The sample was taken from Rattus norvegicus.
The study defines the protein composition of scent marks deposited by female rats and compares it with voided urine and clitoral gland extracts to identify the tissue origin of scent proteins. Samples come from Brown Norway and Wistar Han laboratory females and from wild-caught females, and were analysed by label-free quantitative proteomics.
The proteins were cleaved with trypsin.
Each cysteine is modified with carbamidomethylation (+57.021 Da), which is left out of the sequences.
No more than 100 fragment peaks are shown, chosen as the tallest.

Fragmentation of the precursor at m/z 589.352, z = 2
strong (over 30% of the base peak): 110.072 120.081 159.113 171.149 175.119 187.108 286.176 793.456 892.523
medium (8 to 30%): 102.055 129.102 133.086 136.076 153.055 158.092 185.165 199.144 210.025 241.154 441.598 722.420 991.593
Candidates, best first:
- SVVVASTVIFR: confident, 99%
Modifications: none
Formula: C54H92N14O15
Bonds covered: 5 of 10
Measured neutral mass: 1176.689 Da
Peptide ends: one end was not made by the enzyme
Stretches of unproven order: S1-V2, S6-F10
Interpreted peaks:
y1: 175.12
y6: 722.42
y7: 793.46
y8: 892.52
y9: 991.59
b2: 187.11
b3: 286.18
y1-NH3: 158.09
a2: 159.11
VV-CO internal: 171.15
VV internal: 199.14
imm F: 120.08